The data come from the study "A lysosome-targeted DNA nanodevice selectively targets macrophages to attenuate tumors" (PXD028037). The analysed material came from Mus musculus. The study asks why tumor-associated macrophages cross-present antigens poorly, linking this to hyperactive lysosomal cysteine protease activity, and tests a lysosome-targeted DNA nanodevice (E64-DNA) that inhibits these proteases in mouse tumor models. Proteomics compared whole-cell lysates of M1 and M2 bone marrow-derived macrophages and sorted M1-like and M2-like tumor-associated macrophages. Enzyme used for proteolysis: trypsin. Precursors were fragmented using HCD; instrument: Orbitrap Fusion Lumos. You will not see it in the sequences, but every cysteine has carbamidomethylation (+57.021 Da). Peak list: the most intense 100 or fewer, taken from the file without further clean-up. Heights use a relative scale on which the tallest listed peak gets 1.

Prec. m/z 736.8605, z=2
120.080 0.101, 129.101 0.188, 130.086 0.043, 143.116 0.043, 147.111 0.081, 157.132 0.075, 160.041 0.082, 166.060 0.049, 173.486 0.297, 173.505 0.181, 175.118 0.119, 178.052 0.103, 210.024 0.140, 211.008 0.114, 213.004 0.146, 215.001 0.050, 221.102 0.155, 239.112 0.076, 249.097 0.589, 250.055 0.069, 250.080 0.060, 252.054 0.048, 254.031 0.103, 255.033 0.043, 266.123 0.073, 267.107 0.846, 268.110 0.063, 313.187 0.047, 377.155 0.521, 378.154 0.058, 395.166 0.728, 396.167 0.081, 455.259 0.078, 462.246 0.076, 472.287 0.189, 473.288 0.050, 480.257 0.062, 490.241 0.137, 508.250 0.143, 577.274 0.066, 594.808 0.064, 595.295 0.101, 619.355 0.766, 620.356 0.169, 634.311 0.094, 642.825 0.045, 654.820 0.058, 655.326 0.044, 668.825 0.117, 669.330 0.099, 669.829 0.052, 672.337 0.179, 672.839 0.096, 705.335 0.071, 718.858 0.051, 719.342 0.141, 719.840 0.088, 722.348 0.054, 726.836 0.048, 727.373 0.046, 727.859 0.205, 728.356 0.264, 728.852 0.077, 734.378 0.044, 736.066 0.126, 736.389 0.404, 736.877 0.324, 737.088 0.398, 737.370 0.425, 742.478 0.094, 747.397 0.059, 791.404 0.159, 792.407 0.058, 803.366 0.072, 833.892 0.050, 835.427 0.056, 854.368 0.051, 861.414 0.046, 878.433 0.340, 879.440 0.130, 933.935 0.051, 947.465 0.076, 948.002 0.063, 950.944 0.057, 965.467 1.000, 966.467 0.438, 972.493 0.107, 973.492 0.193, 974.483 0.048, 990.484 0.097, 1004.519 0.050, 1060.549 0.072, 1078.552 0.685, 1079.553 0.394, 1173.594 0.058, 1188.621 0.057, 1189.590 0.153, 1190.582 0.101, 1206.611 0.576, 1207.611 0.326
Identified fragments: 175.118 (y1 +R), 472.287 (y4 +PSL), 619.355 (y5 +F), 734.378 (y6 +D), 791.404 (y7 +G), 878.433 (y8 +S), 965.467 (y9 +S), 1078.552 (y10 +I), 1206.611 (y11 +Q), 672.337 (y12^2 +H), 267.107 (b2 +EH), 395.166 (b3 +Q), 508.250 (b4 +I), 854.368 (b8), 455.259 (y4-NH3), 861.414 (y8-NH3), 947.465 (y9-H2O), 1060.549 (y10-H2O), 1189.590 (y11-NH3), 594.808 (y11-H2O^2), 595.295 (y11-NH3^2), 249.097 (b2-H2O), 377.155 (b3-H2O), 490.241 (b4-H2O), 577.274 (b5-H2O), 239.112 (a2), 480.257 (a4), 727.859 (precursor-H2O^2), 266.123 (int(HQ)), 120.080 (immonium F), 268.110 (b2 isotope), 396.167 (b3 isotope), 473.288 (y4 isotope), 620.356 (y5 isotope), 672.839 (y12^2 isotope), 728.356 (precursor-H2O^2 isotope), 728.852 (precursor-H2O^2 2nd isotope), 792.407 (y7 isotope), 879.440 (y8 isotope), 966.467 (y9 isotope), 1079.553 (y10 isotope), 1207.611 (y11 isotope)
Proposed peptide: EHQISSGDFPSLR 99%
Mods: none; Formula: C63H97N19O22; Theoretical neutral mass: 1471.7056 Da; Backbone bonds with an ion: 10 of 12; Order not shown by the fragments: P10-L12